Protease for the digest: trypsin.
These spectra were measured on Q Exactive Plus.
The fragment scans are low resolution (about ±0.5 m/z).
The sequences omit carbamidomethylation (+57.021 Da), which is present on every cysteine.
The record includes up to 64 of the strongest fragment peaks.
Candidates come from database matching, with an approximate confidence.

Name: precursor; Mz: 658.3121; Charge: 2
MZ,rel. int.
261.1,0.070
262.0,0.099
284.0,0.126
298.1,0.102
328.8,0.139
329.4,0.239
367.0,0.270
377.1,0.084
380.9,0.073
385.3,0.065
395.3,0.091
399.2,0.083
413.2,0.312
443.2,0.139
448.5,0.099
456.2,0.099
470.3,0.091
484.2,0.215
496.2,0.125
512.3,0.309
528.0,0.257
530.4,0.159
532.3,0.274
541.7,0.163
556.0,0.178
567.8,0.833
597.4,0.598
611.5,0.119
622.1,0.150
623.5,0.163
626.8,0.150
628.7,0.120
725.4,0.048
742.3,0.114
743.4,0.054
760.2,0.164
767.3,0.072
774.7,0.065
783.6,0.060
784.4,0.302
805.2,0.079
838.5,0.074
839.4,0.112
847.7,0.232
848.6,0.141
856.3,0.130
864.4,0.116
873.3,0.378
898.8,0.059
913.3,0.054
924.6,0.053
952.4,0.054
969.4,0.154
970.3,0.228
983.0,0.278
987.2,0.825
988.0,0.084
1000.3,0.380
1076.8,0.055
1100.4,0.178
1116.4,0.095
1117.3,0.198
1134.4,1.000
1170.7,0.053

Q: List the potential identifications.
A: TTISENNLNFY
Estimated confidence: confident, 99%

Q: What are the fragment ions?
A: 298.1 b3-H2O, 385.3 b4-H2O, 443.2 y3, 532.3 b5, 556.0 y4, 742.3 b7-H2O, 743.4 b7-H2O iso1, 760.2 b7, 767.3 y6-NH3, 784.4 y6, 856.3 b8-NH3, 873.3 b8, 913.3 y7, 969.4 b9-H2O, 970.3 b9-NH3, 987.2 b9, 1000.3 y8, 1116.4 b10-H2O, 1117.3 b10-NH3, 1134.4 b10